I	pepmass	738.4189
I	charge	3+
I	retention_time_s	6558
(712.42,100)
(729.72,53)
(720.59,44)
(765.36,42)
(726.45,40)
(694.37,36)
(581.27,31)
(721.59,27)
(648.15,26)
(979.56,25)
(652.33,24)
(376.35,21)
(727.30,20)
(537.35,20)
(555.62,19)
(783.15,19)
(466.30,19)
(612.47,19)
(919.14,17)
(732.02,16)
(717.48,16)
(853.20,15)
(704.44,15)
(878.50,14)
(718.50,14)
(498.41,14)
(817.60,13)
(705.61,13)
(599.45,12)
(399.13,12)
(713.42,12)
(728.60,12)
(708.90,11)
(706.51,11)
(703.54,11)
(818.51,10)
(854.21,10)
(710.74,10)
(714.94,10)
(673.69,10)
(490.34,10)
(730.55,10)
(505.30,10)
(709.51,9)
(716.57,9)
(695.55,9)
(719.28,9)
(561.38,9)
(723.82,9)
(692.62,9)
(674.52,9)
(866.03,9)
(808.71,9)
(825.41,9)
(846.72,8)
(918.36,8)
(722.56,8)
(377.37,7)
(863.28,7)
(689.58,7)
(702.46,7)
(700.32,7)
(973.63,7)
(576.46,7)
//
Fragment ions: no assignments
Match: no peptide assigned
Observed mass: 2212.235 Da

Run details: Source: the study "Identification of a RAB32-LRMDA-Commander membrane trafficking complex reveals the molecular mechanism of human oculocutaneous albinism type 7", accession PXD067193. This sample is of Homo sapiens origin. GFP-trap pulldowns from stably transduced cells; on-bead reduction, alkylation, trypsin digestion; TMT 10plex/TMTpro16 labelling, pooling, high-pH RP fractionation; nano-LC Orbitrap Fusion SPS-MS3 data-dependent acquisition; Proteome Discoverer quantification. The digest was prepared with trypsin. Acquired with CID fragmentation. Expect fragment mass errors of up to 0.5 m/z.